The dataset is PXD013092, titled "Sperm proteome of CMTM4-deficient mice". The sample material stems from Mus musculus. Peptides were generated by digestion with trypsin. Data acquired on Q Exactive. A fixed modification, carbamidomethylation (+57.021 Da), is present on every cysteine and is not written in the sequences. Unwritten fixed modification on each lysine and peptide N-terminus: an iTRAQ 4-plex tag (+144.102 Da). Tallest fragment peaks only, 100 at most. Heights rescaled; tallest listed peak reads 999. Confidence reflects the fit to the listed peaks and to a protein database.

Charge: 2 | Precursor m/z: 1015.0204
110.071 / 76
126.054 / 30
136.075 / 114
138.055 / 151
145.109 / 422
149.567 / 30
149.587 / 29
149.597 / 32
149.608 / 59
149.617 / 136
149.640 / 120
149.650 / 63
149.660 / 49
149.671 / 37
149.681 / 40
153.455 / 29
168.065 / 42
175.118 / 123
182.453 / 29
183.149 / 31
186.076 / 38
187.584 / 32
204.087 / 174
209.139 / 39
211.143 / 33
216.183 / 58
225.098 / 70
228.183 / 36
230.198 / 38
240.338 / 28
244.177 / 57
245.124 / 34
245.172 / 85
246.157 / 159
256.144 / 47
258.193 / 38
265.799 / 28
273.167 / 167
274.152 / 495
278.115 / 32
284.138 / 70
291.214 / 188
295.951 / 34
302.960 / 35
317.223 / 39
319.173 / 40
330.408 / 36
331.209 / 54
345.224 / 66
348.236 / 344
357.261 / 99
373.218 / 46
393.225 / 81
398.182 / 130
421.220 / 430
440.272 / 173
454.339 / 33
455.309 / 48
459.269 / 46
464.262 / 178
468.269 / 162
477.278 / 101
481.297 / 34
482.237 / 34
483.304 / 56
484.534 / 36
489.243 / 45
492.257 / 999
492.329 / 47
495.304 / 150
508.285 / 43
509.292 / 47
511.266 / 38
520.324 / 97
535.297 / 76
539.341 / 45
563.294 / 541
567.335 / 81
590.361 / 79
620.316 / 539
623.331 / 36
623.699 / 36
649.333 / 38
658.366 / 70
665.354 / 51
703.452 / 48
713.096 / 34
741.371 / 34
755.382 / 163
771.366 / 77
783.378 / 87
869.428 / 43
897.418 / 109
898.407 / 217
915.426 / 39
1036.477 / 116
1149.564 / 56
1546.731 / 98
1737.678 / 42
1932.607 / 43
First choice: QPLPWNLHQTTSSYGR
Match confidence: good, 90%
Modified residues: only the fixed ones
Molecular formula: C88[13C]3H137N26[15N]O26
Theoretical neutral mass: 2028.0299 Da
Error: -1.8 ppm
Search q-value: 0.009
From protein: Stabilizer of axonemal microtubules 4 (Saxo4, Q148A4)
Ions assigned: y1 at 175.118, y4 at 482.237, y7 at 771.366, y9 at 1036.477, y10 at 1149.564, y13 at 1546.731, b1 at 273.167, b3 at 483.304, a1 at 245.172, a3 at 455.309, imm. H at 110.071, imm. Y at 136.075, tag ion at 145.109